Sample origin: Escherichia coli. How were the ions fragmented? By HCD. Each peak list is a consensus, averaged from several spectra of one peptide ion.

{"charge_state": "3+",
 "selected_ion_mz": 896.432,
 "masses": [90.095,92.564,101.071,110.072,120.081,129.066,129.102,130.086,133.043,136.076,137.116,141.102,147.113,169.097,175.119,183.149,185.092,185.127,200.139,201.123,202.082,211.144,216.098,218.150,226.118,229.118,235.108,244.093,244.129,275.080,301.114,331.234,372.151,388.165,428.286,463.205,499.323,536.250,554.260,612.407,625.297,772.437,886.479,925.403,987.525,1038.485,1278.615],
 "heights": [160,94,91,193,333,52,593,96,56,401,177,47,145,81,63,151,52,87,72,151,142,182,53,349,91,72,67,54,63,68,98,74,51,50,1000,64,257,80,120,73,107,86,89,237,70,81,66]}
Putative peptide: FDKYAGQDIVSNASCTTNC[+57.0215]LAPLAK
Probability correct: 0.99
Chemical formula: C115H183N31O39S2; Protein match: Glyceraldehyde-3-phosphate dehydrogenase A (gapA, P0A9B2); Protein positions: 136-160; Taxon: Escherichia coli
Peak assignments: 147.113: y1 +K, 218.150: y2 +A, 331.234: y3 +L, 428.286: y4 +P, 499.323: y5 +A, 612.407: y6 +L, 772.437: y7 +C[+57.0215], 886.479: y8 +N, 987.525: y9 +T, 1278.615: y12 +SCT, 554.260: b4, 625.297: b5 +A, 925.403: b8 +GQD, 463.205: b8++, 1038.485: b9 +I, 129.102: y1-H2O, 130.086: y1-NH3, 200.139: y2-H2O, 201.123: y2-NH3, 536.250: b4-H2O, 235.108: a2, 129.066: int. AG, 141.102: int. AP-CO, 169.097: int. AP, 183.149: int. PL-CO, 185.127: int. LA, 202.082: int. SN, 211.144: int. PL, 216.098: int. TN, 229.118: int. DI, 244.093: int. QD, 244.129: int. DK, 275.080: int. NC[+57.0215], 301.114: int. GQD, 372.151: int. AGQD, 388.165: int. NC[+57.0215]L, 101.071: imm Q, 120.081: imm F, 133.043: imm C(cam), 136.076: imm Y